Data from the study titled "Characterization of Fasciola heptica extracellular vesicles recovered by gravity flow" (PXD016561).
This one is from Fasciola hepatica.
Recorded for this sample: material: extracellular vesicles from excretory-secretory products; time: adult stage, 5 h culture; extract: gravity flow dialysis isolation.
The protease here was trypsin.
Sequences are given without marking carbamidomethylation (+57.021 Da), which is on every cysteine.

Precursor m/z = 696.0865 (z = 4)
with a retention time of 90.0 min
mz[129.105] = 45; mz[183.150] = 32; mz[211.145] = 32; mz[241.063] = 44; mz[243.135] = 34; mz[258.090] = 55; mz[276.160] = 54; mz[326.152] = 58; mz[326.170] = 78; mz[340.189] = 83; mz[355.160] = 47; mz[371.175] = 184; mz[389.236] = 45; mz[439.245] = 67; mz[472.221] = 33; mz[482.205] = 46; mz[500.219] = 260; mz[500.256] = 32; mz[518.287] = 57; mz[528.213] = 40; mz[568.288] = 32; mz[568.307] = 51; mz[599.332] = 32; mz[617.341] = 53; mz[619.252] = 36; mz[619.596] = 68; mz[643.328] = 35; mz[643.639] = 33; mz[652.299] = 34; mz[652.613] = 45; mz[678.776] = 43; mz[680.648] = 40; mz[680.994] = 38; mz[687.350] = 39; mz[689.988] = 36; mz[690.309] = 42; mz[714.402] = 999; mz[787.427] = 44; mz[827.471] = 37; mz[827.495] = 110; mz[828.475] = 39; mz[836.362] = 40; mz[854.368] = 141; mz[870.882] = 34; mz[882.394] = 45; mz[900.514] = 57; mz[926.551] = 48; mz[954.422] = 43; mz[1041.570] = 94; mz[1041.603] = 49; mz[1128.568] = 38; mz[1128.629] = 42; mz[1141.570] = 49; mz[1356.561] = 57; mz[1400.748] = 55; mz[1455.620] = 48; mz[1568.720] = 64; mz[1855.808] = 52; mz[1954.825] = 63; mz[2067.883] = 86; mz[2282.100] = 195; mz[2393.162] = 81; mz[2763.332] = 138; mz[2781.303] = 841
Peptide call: CPLEPAADFHQDACKDVIPVELEK
P(correct): 0.99
Modifications: only the fixed ones
Formula: C121H189N31O40S2
Mass error: +0.7 ppm
Explained intensity: 57%
Bonds covered: 13 of 23
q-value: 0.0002
Source protein: Tetraspanin-1 (D915_004124, A0A4E0RTX9)
Position in protein: 234-257
Taxon: Fasciola hepatica
Measured neutral mass: 2780.317 Da
Identified fragments: y_6 = 714.402, b_4 = 500.219, y_20 = 2282.100, b_3 = 371.175, b_8 = 854.368, y_7 = 827.495, y_9 = 1041.570, int(PLE) = 340.189, y_21-H2O = 2393.162, int(PVE) = 326.170, b_17 = 1954.825, y_4 = 518.287, b_2 = 258.090, y_12 = 1400.748, y_2 = 276.160, y_5 = 617.341, b_16 = 1855.808, y_20++ = 1141.570, y_8 = 926.551, int(PAAD) = 355.160, b_4-H2O = 482.205, y_3 = 389.236, b_8-H2O = 836.362, b_16+++ = 619.252, b_18+++ = 689.988, y_16+++ = 643.328, int(LE) = 243.135, b_15++ = 870.882, a_4 = 472.221, y_5-H2O = 599.332, int(PL) = 211.145, int(PL-CO) = 183.150